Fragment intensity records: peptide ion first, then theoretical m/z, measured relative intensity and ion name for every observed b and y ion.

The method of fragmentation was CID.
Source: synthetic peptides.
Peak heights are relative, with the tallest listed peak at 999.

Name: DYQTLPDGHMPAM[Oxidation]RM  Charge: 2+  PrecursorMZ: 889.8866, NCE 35
	407.16 (30) = b3
	473.71 (20) = y8²⁺
	508.20 (70) = b4
	579.75 (50) = y10²⁺
	621.29 (320) = b5
	636.29 (30) = y11²⁺
	686.81 (50) = y12²⁺
	718.34 (30) = b6
	750.84 (40) = y13²⁺
	752.33 (90) = y6
	815.36 (140) = b14²⁺
	832.37 (350) = y14²⁺
	946.41 (180) = y8
	1027.45 (80) = b9
	1061.43 (20) = y9
	1158.49 (999) = y10
	1271.57 (40) = y11
	1372.62 (40) = y12

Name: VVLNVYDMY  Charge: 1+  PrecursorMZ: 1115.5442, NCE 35
	426.27 (70) = b4
	525.34 (180) = b5
	591.21 (40) = y4
	688.40 (120) = b6
	690.28 (80) = y5
	803.43 (340) = b7
	804.32 (220) = y6
	917.41 (989) = y7
	934.47 (999) = b8
	1016.48 (20) = y8

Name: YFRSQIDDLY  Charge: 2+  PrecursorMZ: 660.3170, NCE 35
	295.17 (30) = y2
	455.72 (10) = b7²⁺
	467.24 (30) = b3
	513.24 (130) = b8²⁺
	525.22 (30) = y4
	554.27 (20) = b4
	569.78 (999) = b9²⁺
	578.79 (60) = y9²⁺
	638.30 (100) = y5
	682.33 (30) = b5
	795.41 (60) = b6
	853.39 (10) = y7
	910.44 (40) = b7
	1009.49 (20) = y8
	1025.47 (100) = b8
	1138.55 (110) = b9

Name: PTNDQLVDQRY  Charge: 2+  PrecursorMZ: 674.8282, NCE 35
	199.11 (10) = b2
	313.15 (60) = b3
	338.18 (70) = y2
	340.67 (40) = y5²⁺
	397.21 (20) = y6²⁺
	428.18 (320) = b4
	461.24 (30) = y7²⁺
	466.24 (999) = y3
	556.24 (130) = b5
	575.78 (80) = y9²⁺
	581.27 (450) = y4
	584.29 (290) = b10²⁺
	626.30 (190) = y10²⁺
	680.34 (50) = y5
	768.39 (170) = b7
	793.42 (220) = y6
	883.42 (629) = b8
	921.48 (240) = y7
	1036.51 (90) = y8
	1150.55 (240) = y9
	1251.60 (50) = y10

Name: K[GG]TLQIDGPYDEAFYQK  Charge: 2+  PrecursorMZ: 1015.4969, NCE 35
	344.19 (50) = b2
	438.23 (110) = y3
	457.28 (110) = b3
	580.77 (10) = y9²⁺
	585.30 (250) = y4
	656.34 (120) = y5
	666.79 (10) = y11²⁺
	698.42 (280) = b5
	723.33 (10) = y12²⁺
	785.38 (240) = y6
	787.36 (10) = y13²⁺
	796.88 (80) = b13²⁺
	813.45 (629) = b6
	843.90 (20) = y14²⁺
	870.47 (90) = b7
	878.41 (20) = b14²⁺
	900.41 (90) = y7
	942.44 (20) = b15²⁺
	967.52 (10) = b8
	1063.47 (10) = y8
	1130.58 (50) = b9
	1160.53 (160) = y9
	1217.55 (999) = y10
	1245.61 (150) = b10
	1332.57 (599) = y11
	1374.65 (80) = b11
	1445.69 (390) = b12
	1573.72 (90) = y13
	1592.76 (130) = b13
	1686.80 (120) = y14
	1755.82 (90) = b14
	1787.85 (10) = y15
	1883.88 (20) = b15

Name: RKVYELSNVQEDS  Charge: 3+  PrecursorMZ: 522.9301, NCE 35
	221.08 (80) = y2
	338.69 (10) = b5²⁺
	350.12 (80) = y3
	395.23 (100) = b6²⁺
	438.75 (40) = b7²⁺
	478.18 (160) = y4
	495.77 (110) = b8²⁺
	545.31 (330) = b9²⁺
	577.25 (20) = y5
	609.34 (709) = b10²⁺
	673.86 (999) = b11²⁺
	676.38 (20) = b5
	691.29 (20) = y6
	705.84 (10) = y12²⁺
	731.37 (949) = b12²⁺
	778.32 (10) = y7
	789.46 (10) = b6

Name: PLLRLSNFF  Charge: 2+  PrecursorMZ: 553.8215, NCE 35
	166.09 (150) = y1
	211.14 (150) = b2
	240.67 (17) = b4²⁺
	297.21 (33) = b5²⁺
	313.15 (433) = y2
	324.23 (166) = b3
	340.73 (83) = b6²⁺
	392.21 (67) = y6²⁺
	397.75 (516) = b7²⁺
	427.20 (83) = y3
	448.75 (200) = y7²⁺
	471.28 (999) = b8²⁺
	480.33 (466) = b4
	505.30 (183) = y8²⁺
	514.23 (433) = y4
	593.41 (300) = b5
	627.31 (150) = y5
	680.45 (366) = b6
	783.41 (166) = y6
	794.49 (982) = b7
	896.50 (682) = y7
	941.56 (666) = b8
	1009.58 (50) = y8

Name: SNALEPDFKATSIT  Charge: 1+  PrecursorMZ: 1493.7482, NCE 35
	515.25 (23) = b5
	620.36 (103) = y6
	727.33 (23) = b7
	767.43 (368) = y7
	874.39 (138) = b8
	882.46 (23) = y8
	979.51 (815) = y9
	1002.49 (92) = b9
	1073.53 (390) = b10
	1108.55 (80) = y10
	1174.57 (402) = b11
	1221.64 (57) = y11
	1261.61 (241) = b12
	1292.67 (115) = y12
	1374.69 (999) = b13
	1406.72 (11) = y13